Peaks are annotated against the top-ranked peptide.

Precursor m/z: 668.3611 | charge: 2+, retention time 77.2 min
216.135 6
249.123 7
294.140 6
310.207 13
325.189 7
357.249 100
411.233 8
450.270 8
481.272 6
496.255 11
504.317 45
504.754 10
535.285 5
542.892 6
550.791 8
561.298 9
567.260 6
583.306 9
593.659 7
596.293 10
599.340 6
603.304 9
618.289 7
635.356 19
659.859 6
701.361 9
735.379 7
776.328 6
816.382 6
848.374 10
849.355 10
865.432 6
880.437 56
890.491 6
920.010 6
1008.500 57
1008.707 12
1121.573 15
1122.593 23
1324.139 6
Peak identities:
  357.25 y3 +PLK
  504.32 y4 +F
  635.36 y5 +M
  880.44 y7 +NM
  1008.50 y8 +Q
  504.75 y8(2+)
  1121.57 y9 +L
  561.30 y9(2+)
  701.36 b6
  603.30 y10-NH3(2+)
  310.21 b3-H2O
Possible identities: {"LTLQNMMFPLK": "confident"}
Elemental formula: C61H102N14O15S2
Calculated monoisotopic mass: 1334.7091 Da
Backbone bonds with an ion: 6 of 10
Protein match: UDP-N-acetylglucosamine--N-acetylmuramyl-(pentapeptide) pyrophosphoryl-undecaprenol N-acetylglucosamine transferase (murG, A5FIY3)
Taxon: Flavobacterium johnsoniae
Order not shown by the fragments: L1-T2, N5-M6, P9-K11

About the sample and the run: The sample was taken from Flavobacterium johnsoniae. Sample details: medium: CYE medium. The enzyme used for digestion was trypsin. Spectra from timsTOF Pro.